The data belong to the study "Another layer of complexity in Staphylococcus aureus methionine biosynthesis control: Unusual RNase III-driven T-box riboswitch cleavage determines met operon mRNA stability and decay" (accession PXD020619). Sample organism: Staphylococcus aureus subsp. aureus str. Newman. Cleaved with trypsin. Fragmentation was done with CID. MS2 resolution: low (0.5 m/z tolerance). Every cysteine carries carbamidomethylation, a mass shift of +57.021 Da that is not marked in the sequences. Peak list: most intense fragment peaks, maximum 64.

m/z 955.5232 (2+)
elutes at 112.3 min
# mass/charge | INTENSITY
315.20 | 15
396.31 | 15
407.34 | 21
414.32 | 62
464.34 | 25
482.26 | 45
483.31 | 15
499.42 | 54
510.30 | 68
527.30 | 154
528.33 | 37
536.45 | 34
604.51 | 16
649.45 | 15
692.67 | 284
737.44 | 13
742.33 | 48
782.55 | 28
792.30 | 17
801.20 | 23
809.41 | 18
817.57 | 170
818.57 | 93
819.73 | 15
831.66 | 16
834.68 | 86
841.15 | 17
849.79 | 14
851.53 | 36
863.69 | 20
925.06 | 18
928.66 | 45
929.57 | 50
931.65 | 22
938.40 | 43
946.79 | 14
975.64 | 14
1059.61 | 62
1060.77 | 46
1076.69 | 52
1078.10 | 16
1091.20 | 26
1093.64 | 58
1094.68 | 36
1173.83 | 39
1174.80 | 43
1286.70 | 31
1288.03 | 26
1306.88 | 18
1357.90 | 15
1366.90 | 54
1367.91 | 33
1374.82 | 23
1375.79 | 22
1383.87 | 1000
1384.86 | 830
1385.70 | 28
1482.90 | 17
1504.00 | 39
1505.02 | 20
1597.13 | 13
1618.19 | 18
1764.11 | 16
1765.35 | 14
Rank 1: IEANVPLNNQPALELFK (high, 99%)
Modifications: none
Formula: C87H140N22O26
Monoisotopic mass: 1909.0309 Da
Matched intensity: 80%
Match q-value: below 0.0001
Protein: Uncharacterized protein (NWMN_0626, A0A0H3KBD2)
Organism: Staphylococcus aureus
Stretches of unproven order: I1-E2, A3-V5, L7-N8, N9-Q10, P11-A12, L15-K17
Explained peaks: 407.34 is y3, 536.45 is y4, 649.45 is y5, 817.57 is y7, 1059.61 is y9, 1286.70 is y11, 1383.87 is y12, 692.67 is y12^2, 834.68 is y15^2, 527.30 is b5, 851.53 is b8, 1093.64 is b10, 1374.82 is b13, 1504.00 is b14, 928.66 is y8-NH3, 464.34 is y8-H2O^2, 1366.90 is y12-NH3, 510.30 is b5-NH3, 1076.69 is b10-NH3, 499.42 is a5, 528.33 is b5 iso1, 818.57 is y7 iso1, 1060.77 is y9 iso1, 1094.68 is b10 iso1, 1367.91 is y12-NH3 iso1, 1375.79 is b13 iso1, 1384.86 is y12 iso1, 1505.02 is b14 iso1